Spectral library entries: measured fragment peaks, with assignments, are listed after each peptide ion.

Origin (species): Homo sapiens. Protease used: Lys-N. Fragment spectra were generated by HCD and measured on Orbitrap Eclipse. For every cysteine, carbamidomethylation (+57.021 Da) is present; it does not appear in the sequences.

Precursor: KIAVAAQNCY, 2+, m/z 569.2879
<pre>
#1 120.081/10
#2 129.102/100
#3 130.087/6
#4 132.076/21
#5 133.043/44 immonium C(cam)
#6 133.060/7
#7 136.075/48 immonium Y
#8 147.112/10
#9 155.117/23
#10 156.076/16
#11 159.092/11
#12 165.054/22
#13 182.081/33 y1
#14 183.149/13
#15 197.164/11
#16 200.102/12
#17 214.191/8 a2
#18 226.081/10
#19 242.150/9 int(AVA)
#20 243.107/10
#21 261.971/16
#22 271.139/10 int(AAQ)
#23 275.080/23
#24 279.078/7
#25 285.228/10 a3
#26 313.183/8
#27 313.225/13 b3
#28 314.146/8 int(AQN)
#29 324.099/10 y2-H2O
#30 325.083/10
#31 333.192/8
#32 342.111/39 y2
#33 384.301/19
#34 385.182/11 int(AAQN)
#35 386.112/8
#36 412.290/30 b4
#37 439.127/7 y3-NH3
#38 441.241/7
#39 450.656/7
#40 455.340/14
#41 456.153/13 y3
#42 459.175/8
#43 483.328/35 b5
#44 504.726/9
#45 526.376/10
#46 545.209/7
#47 554.365/38 b6
#48 566.199/8 y4-H2O
#49 571.392/12
#50 639.345/10
#51 682.423/39 b7
#52 697.365/17
#53 709.255/7 y6-NH3
#54 715.315/7
#55 748.785/8
#56 757.296/10
#57 761.357/15
#58 764.319/7
#59 779.443/13 b8-NH3
#60 796.466/29 b8
#61 804.360/9
#62 911.394/16
#63 956.501/9 b9
#64 1008.447/35
</pre>
Assignment confidence: 99%

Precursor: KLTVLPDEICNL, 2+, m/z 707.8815
<pre>
#1 120.080/38
#2 127.086/6
#3 129.102/100
#4 133.043/39 immonium C(cam)
#5 136.075/23
#6 141.102/11
#7 169.133/7
#8 173.128/7
#9 183.113/7
#10 183.150/13
#11 197.165/14
#12 201.123/11
#13 212.092/10
#14 213.087/9
#15 228.133/10 y2-H2O
#16 229.010/16
#17 229.041/44
#18 229.118/21 y2-NH3
#19 244.130/17
#20 246.145/16 y2
#21 251.153/6
#22 261.973/6
#23 272.604/6
#24 275.080/17
#25 276.064/7
#26 342.128/28 int(PDE)
#27 343.233/8 b3
#28 385.255/18
#29 389.148/21 y3-NH3
#30 406.175/22 y3
#31 427.221/14
#32 442.303/20 b4
#33 451.727/7
#34 455.213/23 int(LPDE)
#35 527.392/15 a5
#36 537.375/12 b5-H2O
#37 555.388/64 b5
#38 575.295/8
#39 615.241/12 int(PDEIC)
#40 682.861/7
#41 690.376/7
#42 716.394/14
#43 729.292/9 int(PDEICN)
#44 730.275/27
#45 753.394/10
#46 767.464/17 b7
#47 792.405/8
#48 801.373/9
#49 833.392/17
#50 843.356/20 y7-NH3
#51 860.384/19 y7
#52 867.425/9
#53 889.907/10
#54 896.503/59 b8
#55 916.501/8
#56 973.474/8 y8
#57 1009.590/52 b9
#58 1057.529/10
#59 1064.574/9
#60 1078.612/8
#61 1169.599/13
#62 1284.655/20
</pre>
Assignment confidence: 99%

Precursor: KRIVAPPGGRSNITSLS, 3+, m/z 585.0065
<pre>
#1 129.102/24
#2 173.092/7
#3 173.128/6
#4 201.123/9 y2-H2O
#5 210.747/4
#6 219.133/8 y2
#7 229.036/17
#8 247.068/4
#9 270.108/24
#10 278.924/4
#11 328.482/4
#12 333.226/13 b6++
#13 379.229/4
#14 387.734/9
#15 401.214/5
#16 401.734/6
#17 428.757/5
#18 437.267/22
#19 442.251/4
#20 449.603/5
#21 451.267/13
#22 475.246/5
#23 477.285/7
#24 500.288/9
#25 506.294/9
#26 512.252/5
#27 526.921/4
#28 540.407/5
#29 550.599/13
#30 568.391/18 b5
#31 576.280/7
#32 576.774/4
#33 617.362/16 b12++
#34 644.388/7
#35 659.903/18
#36 673.905/7 b13++
#37 674.401/8 b13++ isotope
#38 702.415/10
#39 710.433/8
#40 715.419/10 b14-H2O++
#41 724.427/16 b14++
#42 737.393/4
#43 744.942/7
#44 745.936/11
#45 746.423/4
#46 750.441/5
#47 752.941/7
#48 753.948/25
#49 758.937/100 b15-H2O++
#50 767.945/59 b15++
#51 802.471/11
#52 810.494/15
#53 824.496/8 b16++
#54 873.534/9
#55 901.520/26
#56 911.429/9
#57 991.513/4 y10
#58 1040.467/8
#59 1088.579/5 y11
#60 1803.335/4
</pre>
Assignment confidence: 99%

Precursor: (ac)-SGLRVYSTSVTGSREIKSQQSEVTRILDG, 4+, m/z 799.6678
<pre>
#1 129.103/10
#2 191.066/7 y2
#3 216.098/6 int(SQ)
#4 229.019/6
#5 479.239/6
#6 488.246/9 b9-H2O++
#7 597.311/6 b11++
#8 645.008/6
#9 674.382/18 y6
#10 693.702/6 b19+++
#11 695.608/12
#12 695.858/13
#13 699.376/7
#14 699.705/12
#15 723.886/7
#16 724.136/12
#17 724.383/7
#18 736.382/8 b20+++
#19 752.156/9
#20 752.405/23
#21 752.649/17
#22 773.450/26 y7
#23 776.663/6
#24 776.917/8
#25 777.159/8
#26 780.907/21
#27 781.162/55
#28 781.413/47
#29 788.408/8
#30 788.669/7
#31 788.918/10
#32 789.165/8
#33 791.157/10
#34 791.414/9
#35 795.181/18 precursor-H2O++++
#36 795.417/78 precursor-NH3++++
#37 795.666/100 precursor-NH3++++ isotope
#38 796.405/23
#39 802.738/7
#40 809.079/6
#41 811.910/8 b15++
#42 854.462/6
#43 868.448/30 b16++
#44 877.470/7
#45 902.492/25 y8
#46 906.460/7 b8
#47 914.486/9
#48 927.487/8
#49 932.498/22 b17++
#50 960.824/6
#51 965.508/11 a9
#52 975.475/10 b9-H2O
#53 976.023/7 b18++
#54 976.516/13
#55 989.521/54 y9
#56 993.498/19 b9
#57 1002.030/6 y18++
#58 1031.539/7 b19-NH3++
#59 1040.036/9 b19++
#60 1044.038/7 y19-NH3++
#61 1052.559/15 y19++
#62 1092.575/10 b10
#63 1100.555/6 y10-NH3
#64 1117.568/17 y10
</pre>
Assignment confidence: 99%